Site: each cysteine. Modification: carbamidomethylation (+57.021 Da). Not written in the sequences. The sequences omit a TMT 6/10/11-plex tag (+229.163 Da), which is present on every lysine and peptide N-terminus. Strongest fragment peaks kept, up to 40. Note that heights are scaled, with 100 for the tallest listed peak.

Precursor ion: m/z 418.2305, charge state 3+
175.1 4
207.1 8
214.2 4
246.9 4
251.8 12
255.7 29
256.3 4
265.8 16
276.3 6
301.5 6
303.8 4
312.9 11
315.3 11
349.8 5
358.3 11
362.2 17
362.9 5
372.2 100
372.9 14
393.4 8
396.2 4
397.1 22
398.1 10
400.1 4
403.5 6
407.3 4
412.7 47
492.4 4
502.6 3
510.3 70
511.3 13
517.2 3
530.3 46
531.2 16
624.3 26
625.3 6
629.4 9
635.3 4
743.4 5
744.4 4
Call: YHVNPHTR
Match confidence: firm
Other contenders: none found
Modifications: only the fixed ones; Molecular formula: C53[13C]4H86N17[15N]O14; Theoretical neutral mass: 1251.6675 Da; Matched intensity: 67%; Bonds covered: 5 of 7; Protein match: Transmembrane protein (PAPYR_3475, A0ABQ8UMN6); Protein positions: 277-284; Observed mass: 1251.670 Da
Annotation:
ion	m/z
b4^2+	372.2
y4	510.3
b2	530.3
y4^2+	255.7
y5	624.3
y6^2+	362.2
b2 iso1	531.2
b2^2+	265.8
y4 iso1	511.3
y5^2+	312.9
b3^2+	315.3
b3	629.4
y3^2+	207.1
y5 iso1	625.3
b4	743.4
y1	175.1
y3-NH3	396.2

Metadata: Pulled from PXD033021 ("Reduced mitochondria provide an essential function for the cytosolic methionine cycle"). Organism of origin: Paratrimastix pyriformis. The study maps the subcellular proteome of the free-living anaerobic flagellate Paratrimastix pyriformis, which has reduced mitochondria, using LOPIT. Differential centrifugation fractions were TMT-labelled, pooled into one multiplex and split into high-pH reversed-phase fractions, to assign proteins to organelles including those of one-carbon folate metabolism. Experimental condition: material: cells; tmt channels: differential centrifugation subcellular fractions (LOPIT). Protease: trypsin. Acquisition: CID on Orbitrap Fusion. Expect fragment mass errors of up to 0.5 m/z.